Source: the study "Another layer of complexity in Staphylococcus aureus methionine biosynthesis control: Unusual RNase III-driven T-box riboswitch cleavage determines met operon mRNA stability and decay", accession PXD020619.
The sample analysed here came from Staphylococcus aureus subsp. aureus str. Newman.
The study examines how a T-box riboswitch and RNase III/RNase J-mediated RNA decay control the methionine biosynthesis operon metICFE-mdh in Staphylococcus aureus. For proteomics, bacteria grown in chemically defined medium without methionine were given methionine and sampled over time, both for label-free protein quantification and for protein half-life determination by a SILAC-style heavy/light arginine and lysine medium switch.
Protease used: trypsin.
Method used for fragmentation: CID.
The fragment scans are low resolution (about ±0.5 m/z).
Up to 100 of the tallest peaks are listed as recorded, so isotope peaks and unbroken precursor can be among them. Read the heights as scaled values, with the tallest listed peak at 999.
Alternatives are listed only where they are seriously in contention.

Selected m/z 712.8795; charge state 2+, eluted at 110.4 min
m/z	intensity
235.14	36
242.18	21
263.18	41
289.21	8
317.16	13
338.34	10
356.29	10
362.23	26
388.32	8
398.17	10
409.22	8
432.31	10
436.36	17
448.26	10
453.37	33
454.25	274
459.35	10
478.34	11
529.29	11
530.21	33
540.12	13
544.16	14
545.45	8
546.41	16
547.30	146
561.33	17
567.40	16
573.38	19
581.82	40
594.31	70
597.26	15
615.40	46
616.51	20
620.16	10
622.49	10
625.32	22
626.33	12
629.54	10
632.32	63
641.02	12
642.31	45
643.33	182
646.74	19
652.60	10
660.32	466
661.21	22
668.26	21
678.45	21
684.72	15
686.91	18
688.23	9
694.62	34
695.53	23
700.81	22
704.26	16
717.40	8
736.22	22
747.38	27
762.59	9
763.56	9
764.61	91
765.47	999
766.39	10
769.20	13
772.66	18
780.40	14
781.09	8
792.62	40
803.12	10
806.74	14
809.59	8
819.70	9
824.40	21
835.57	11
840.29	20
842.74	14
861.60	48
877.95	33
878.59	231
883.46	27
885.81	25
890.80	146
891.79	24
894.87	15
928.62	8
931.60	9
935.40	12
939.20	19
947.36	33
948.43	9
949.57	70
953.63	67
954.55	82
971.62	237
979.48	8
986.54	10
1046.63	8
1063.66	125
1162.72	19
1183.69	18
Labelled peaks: 235.14 a2, 242.18 y2, 263.18 b2, 362.23 b3, 454.25 y4, 530.21 b5-NH3, 547.30 b5, 581.82 y11(2+), 642.31 b6-H2O, 643.33 b6-NH3, 660.32 b6, 661.21 b6 isotope, 747.38 y7-H2O, 765.47 y7, 766.39 y7 isotope, 861.60 y8-NH3, 878.59 y8, 949.57 y9, 953.63 b9-H2O, 954.55 b9-NH3, 971.62 b9, 1063.66 y10
Hits:
1. DFVNALPTLPDSK[Label:13C(6)15N(2)], 0.99
Chemical formula: C58[13C]6H101N13[15N]2O21; Precursor error: +0.4 ppm; Matched intensity: 68%; Backbone bonds with an ion: 7 of 12; Species: Staphylococcus aureus; Measured neutral mass: 1423.744 Da; Order not fixed by the main ion series: D1-F2, P7-L9, P10-D11, S12-K13